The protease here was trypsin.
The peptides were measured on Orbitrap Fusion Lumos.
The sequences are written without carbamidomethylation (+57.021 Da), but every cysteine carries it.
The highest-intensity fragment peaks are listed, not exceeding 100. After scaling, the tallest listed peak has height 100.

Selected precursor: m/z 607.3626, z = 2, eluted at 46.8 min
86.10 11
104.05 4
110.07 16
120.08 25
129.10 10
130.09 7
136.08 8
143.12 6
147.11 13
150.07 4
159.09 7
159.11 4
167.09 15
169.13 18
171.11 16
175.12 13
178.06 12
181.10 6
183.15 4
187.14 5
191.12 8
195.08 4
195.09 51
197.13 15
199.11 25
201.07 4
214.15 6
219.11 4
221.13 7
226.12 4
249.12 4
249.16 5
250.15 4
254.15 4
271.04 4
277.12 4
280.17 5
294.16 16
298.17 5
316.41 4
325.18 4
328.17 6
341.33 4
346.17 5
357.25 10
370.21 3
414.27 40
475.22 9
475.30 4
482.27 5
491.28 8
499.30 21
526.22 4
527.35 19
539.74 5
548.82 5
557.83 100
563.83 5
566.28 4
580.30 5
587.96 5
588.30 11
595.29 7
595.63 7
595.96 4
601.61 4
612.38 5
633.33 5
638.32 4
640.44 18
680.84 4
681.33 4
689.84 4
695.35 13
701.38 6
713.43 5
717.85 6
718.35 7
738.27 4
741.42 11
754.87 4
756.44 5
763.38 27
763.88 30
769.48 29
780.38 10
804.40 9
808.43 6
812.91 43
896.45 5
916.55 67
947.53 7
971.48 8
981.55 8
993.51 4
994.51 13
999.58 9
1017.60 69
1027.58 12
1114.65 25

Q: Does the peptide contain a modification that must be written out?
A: None to report.

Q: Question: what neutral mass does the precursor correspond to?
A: The calculation (m/z − 1.00728) × 2 returns 1212.711 Da.

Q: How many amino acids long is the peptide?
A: It has 11 residues.

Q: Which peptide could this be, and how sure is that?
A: {"VPTFEIIGPIK": 0.99}

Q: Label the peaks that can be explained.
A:
- 86.10: immonium L/I
- 120.08: immonium F
- 129.10: y1-H2O
- 130.09: y1-NH3
- 143.12: int IG-CO
- 147.11: y1
- 169.13: a2
- 171.11: int IG
- 181.10: int PT-H2O
- 197.13: b2
- 199.11: int PT
- 221.13: int TF-CO
- 249.12: int TF
- 277.12: int FE
- 280.17: b3-H2O
- 298.17: b3
- 328.17: int PTF-H2O
- 346.17: int PTF
- 357.25: y3
- 414.27: y4
- 475.22: int PTFE
- 527.35: y5
- 548.82: y10-H2O++
- 557.83: y10++
- 588.30: int PTFEI
- 640.44: y6
- 701.38: int PTFEII
- 769.48: y7
- 916.55: y8
- 999.58: y9-H2O
- 1017.60: y9
- 1114.65: y10